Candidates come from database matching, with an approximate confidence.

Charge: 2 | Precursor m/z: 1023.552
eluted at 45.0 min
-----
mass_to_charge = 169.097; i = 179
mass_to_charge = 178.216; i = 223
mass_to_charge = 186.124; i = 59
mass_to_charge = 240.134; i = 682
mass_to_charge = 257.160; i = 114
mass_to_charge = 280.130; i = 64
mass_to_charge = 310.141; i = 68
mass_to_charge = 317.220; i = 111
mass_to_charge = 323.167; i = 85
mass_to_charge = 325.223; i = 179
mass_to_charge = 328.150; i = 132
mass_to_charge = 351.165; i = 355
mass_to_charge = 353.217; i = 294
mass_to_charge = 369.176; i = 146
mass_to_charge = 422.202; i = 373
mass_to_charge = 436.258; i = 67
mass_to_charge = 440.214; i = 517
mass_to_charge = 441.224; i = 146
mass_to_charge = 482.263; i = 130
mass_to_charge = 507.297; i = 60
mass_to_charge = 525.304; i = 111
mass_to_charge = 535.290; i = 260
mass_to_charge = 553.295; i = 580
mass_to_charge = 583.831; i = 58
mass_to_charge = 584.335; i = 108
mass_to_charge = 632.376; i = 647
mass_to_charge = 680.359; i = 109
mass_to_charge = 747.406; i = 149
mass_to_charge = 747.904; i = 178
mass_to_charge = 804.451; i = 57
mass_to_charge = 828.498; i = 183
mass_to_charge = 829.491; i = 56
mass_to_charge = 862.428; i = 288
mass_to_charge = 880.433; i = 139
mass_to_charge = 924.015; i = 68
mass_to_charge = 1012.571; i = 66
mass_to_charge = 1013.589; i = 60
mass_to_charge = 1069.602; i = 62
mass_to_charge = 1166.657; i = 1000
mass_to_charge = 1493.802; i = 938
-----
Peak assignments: 169.097 (internal-AP), 186.124 (y2-H2O), 240.134 (internal-APA), 280.130 (b3-H2O), 310.141 (internal-PTE-H2O), 317.220 (y3), 328.150 (internal-PTE), 351.165 (b4-H2O), 353.217 (internal-PAAL), 369.176 (b4), 422.202 (b5-H2O), 440.214 (b5), 441.224 (b5+i), 525.304 (a6), 535.290 (internal-PGPSPV), 553.295 (b6), 583.831 (y12(2+)), 632.376 (y6), 747.406 (y15(2+)), 747.904 (y15(2+)+i), 828.498 (y8), 829.491 (y8+i), 862.428 (b9-H2O), 880.433 (b9), 1012.571 (y10), 1013.589 (y10+i), 1069.602 (y11), 1166.657 (y12), 1493.802 (y15)
ID: EAPAALPTEPGPSPVPAFLGK
Probability: 90%
Mods: none
Molecular formula: C95H148N22O28
Backbone bonds with an ion: 9 of 20
Neutral mass: 2045.089 Da
Specificity: one end was not made by the enzyme
Residues the ladder does not order: E1-A4, P7-E9, P12-S13, P14-V15, P16-F18, L19-K21

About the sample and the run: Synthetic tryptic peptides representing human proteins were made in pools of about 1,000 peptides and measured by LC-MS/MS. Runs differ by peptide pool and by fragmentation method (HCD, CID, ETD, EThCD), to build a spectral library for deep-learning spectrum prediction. Conditions of this sample: run type: standard; material: synthetic tryptic peptide pool. Which instrument and fragmentation? Orbitrap Fusion ETD and HCD. Sample: chemically synthesised peptides.